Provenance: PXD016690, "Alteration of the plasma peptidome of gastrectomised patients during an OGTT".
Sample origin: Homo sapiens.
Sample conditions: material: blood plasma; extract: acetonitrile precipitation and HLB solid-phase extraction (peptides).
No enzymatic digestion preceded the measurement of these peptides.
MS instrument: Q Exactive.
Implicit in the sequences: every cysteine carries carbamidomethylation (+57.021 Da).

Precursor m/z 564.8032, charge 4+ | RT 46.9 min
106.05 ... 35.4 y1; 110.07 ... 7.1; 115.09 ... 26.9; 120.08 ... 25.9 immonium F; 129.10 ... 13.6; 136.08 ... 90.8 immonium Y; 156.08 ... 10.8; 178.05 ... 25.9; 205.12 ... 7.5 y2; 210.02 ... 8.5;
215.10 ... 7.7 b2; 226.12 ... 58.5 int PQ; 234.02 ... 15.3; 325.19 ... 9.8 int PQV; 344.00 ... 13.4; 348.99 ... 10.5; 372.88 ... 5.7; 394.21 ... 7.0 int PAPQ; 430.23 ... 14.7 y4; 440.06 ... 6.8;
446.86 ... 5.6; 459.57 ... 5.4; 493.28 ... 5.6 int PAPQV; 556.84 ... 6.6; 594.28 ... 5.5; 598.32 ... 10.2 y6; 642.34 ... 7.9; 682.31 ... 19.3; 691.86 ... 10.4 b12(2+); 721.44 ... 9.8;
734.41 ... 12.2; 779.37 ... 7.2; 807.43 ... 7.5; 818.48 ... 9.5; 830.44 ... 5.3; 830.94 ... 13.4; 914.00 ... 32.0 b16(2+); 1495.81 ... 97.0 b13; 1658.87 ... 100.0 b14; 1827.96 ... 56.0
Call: VDYGKKSKLEFSIYPAPQVS
Match probability: 0.90
Elemental formula: C105H162N24O31; Precursor mass error: -0.0 ppm; Explained intensity: 62%; Neutral mass: 2255.184 Da; Order taken from the database: V1-D2, Y3-S12, P15-A16, P17-Q18